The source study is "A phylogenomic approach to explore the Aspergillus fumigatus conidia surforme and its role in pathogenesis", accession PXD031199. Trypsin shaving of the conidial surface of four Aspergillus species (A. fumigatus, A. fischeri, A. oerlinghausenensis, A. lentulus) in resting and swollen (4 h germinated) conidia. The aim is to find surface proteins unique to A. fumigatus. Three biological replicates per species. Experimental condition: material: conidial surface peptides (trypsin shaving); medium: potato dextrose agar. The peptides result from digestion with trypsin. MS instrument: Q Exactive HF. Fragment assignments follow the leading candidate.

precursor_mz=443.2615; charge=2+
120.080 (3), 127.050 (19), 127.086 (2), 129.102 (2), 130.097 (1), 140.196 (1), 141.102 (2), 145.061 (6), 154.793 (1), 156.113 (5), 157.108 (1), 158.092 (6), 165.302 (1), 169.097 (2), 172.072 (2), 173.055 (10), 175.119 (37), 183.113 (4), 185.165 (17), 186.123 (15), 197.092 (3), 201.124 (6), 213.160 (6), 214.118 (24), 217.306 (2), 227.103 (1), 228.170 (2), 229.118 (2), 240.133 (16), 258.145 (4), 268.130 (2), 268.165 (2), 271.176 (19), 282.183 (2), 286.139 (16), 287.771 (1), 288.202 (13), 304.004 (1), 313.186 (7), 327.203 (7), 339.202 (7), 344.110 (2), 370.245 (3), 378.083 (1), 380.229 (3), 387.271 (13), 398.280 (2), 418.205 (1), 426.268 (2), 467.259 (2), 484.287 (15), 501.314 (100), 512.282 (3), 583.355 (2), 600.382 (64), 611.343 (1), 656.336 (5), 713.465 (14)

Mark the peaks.
| m/z | ion |
|---|---|
| 175.119 | y1 +R |
| 288.202 | y2 +L |
| 387.271 | y3 +V |
| 501.314 | y4 +N |
| 600.382 | y5 +V |
| 713.465 | y6 +L |
| 173.055 | b2 +GD |
| 286.139 | b3 +L |
| 157.108 | y1-18 |
| 158.092 | y1-17 |
| 271.176 | y2-17 |
| 370.245 | y3-17 |
| 484.287 | y4-17 |
| 583.355 | y5-17 |
| 268.130 | b3-18 |
| 145.061 | a2 |
| 258.145 | a3 |
| 185.165 | internal LV-28 |
| 186.123 | internal VN-28 |
| 201.124 | internal DL-28 |
| 213.160 | internal LV |
| 214.118 | internal VN |
| 229.118 | internal DL |
| 313.186 | internal VNV |
| 327.203 | internal LVN |
| 426.268 | internal LVNV |

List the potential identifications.
GDLVNVLR
ID confidence: very high, 99%

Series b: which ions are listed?
b2 and b3.

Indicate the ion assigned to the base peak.
The annotation at m/z 501.314 is y4, which stands for the last 4 residues (NVLR), charge 1+.

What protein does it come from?
N-acetylglucosaminylphosphatidylinositol deacetylase (IFM53868_01460, A0ABQ1A6X5, Aspergillus udagawae), residues 153 to 160 (other genes whose proteins hold it: 2).